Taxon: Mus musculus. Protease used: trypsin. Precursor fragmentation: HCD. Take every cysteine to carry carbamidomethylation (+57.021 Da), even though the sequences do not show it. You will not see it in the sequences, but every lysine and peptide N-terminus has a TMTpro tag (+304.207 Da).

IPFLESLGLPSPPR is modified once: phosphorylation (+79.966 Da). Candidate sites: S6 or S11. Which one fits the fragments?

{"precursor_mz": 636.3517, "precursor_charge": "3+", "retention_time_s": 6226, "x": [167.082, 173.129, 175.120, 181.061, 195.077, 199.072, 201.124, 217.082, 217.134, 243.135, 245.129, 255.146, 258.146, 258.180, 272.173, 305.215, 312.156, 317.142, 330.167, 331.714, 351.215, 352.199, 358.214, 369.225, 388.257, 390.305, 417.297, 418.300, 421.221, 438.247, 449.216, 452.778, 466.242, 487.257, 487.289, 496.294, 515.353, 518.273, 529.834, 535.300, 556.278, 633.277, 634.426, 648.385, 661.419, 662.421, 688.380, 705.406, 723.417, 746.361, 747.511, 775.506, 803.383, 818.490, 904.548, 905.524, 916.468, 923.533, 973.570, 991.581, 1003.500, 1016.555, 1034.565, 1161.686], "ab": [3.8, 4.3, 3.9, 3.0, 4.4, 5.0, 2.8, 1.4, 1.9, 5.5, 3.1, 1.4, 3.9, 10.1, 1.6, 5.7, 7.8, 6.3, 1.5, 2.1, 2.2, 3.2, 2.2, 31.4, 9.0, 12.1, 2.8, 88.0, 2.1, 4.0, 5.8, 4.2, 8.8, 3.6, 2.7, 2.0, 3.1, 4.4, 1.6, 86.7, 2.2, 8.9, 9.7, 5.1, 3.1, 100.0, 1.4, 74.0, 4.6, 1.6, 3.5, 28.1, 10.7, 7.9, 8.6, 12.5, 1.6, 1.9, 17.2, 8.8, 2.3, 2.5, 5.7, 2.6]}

A modification at S11 accounts for y5+ at 633.277, y7+ at 803.383 and b6+ at 991.581, whereas one at S6 does not. The modification is placed on S11, which gives IPFLESLGLPS[Phospho]PPR.

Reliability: confident
Identified fragments: 175.12 is y1+, 272.17 is y2+, 369.23 is y3+, 633.28 is y5+, 317.14 is y5++, 746.36 is y6+, 803.38 is y7+, 916.47 is y8+, 1003.50 is y9+, 418.30 is b1+, 515.35 is b2+, 662.42 is b3+, 775.51 is b4+, 904.55 is b5+, 991.58 is b6+, 1161.69 is b8+, 255.15 is y2-NH3+, 351.22 is y3-H2O+, 352.20 is y3-NH3+, 438.25 is y4-H3PO4+, 535.30 is y5-H3PO4+, 648.39 is y6-H3PO4+, 705.41 is y7-H3PO4+, 818.49 is y8-H3PO4+, 905.52 is y9-H3PO4+, 1034.57 is y10-H3PO4+, 973.57 is b6-H2O+, 390.31 is a1+, 634.43 is a3+, 747.51 is a4+, 173.13 is internal SL-CO, 199.07 is internal ES-H2O, 201.12 is internal SL, 217.08 is internal ES, 217.13 is internal PF-CO, 243.14 is internal LE, 245.13 is internal PF, 258.15 is internal SLG, 312.16 is internal LES-H2O, 330.17 is internal LES, 358.21 is internal PFL, 487.26 is internal PFLE, 305.22 is cleaved tag